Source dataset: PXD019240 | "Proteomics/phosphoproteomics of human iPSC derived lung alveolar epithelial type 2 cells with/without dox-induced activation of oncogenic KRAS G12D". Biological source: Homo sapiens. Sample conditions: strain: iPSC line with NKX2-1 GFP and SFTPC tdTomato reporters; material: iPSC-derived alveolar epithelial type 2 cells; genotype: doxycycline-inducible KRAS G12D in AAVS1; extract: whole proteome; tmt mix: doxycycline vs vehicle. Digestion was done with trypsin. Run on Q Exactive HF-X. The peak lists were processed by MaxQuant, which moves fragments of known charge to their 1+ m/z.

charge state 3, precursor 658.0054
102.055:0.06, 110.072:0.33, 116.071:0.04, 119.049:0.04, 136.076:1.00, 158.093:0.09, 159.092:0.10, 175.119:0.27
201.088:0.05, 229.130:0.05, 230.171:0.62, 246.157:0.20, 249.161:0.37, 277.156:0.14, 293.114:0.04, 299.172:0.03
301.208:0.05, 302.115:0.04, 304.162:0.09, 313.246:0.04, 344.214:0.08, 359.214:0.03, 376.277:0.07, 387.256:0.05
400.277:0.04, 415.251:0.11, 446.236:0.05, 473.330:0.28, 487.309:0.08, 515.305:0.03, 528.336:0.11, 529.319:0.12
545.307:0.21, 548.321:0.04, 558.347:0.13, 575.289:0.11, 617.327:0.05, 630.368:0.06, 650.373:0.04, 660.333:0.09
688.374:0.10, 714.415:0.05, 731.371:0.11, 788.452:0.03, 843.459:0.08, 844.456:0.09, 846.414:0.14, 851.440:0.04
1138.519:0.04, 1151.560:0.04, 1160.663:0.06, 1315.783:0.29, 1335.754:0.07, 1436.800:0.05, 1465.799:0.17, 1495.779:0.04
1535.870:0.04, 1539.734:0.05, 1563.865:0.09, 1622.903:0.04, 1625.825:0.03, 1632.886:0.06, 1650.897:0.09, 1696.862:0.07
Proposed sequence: YLAEK(+229.16)YEWDVAEAR
How sure: 0.99
PTMs: a TMT 6/10/11-plex tag on K5
Chemical formula: C88[13C]4H135N20[15N]O27
Intensity explained: 50%
Backbone bonds with an ion: 9 of 13
Protein match: Elongation factor 2 (EEF2, P13639)
Location: 634-647
Organism: Homo sapiens
Residues whose order the peaks leave open: Y1-L2, A3-E4, Y6-E7, A11-E12
Peak identities: {"immonium E": 102.055, "immonium Y": 136.076, "y1-NH3": 158.093, "immonium W": 159.092, "y1": 175.119, "y2-NH3": 229.130, "cleaved tag": 230.171, "y2": 246.157, "a2": 249.161, "b2": 277.156, "y4": 446.236, "y5": 545.307, "int(AEK(+229.16))": 558.347, "int(EK(+229.16)Y)": 650.373, "y6": 660.333, "y7": 846.414, "y9": 1138.519, "y10": 1495.779}